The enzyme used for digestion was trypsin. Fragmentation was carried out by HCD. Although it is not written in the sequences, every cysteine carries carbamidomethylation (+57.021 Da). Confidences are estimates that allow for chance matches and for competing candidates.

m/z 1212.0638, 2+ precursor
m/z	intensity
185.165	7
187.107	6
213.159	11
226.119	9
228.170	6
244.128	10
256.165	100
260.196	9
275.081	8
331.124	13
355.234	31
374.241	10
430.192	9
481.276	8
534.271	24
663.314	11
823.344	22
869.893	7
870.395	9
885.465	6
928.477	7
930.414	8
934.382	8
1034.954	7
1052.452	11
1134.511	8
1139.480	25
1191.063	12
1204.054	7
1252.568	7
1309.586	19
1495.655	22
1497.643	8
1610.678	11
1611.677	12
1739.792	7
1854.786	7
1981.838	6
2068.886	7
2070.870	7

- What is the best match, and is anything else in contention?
  [+43.0058]-LVVSGADKDGEGLSTQCECNIK (prob. 99%)

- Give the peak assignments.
  187.107 (VS internal); 228.170 (a2); 244.128 (DK internal); 256.165 (b2); 260.196 (y2); 275.081 (CN internal); 331.124 (SGAD internal); 355.234 (b3); 374.241 (y3); 430.192 (ADKD internal); 481.276 (b5-H2O); 534.271 (y4); 663.314 (y5); 823.344 (y6); 869.893 (y15^2); 870.395 (y15^2+i); 928.477 (b9); 934.382 (y7-NH3); 1034.954 (y19^2); 1052.452 (y8); 1139.480 (y9); 1252.568 (y10); 1309.586 (y11); 1495.655 (y13); 1610.678 (y14); 1611.677 (y14+i); 2068.886 (y19)

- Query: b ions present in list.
  b2, b3 and b9.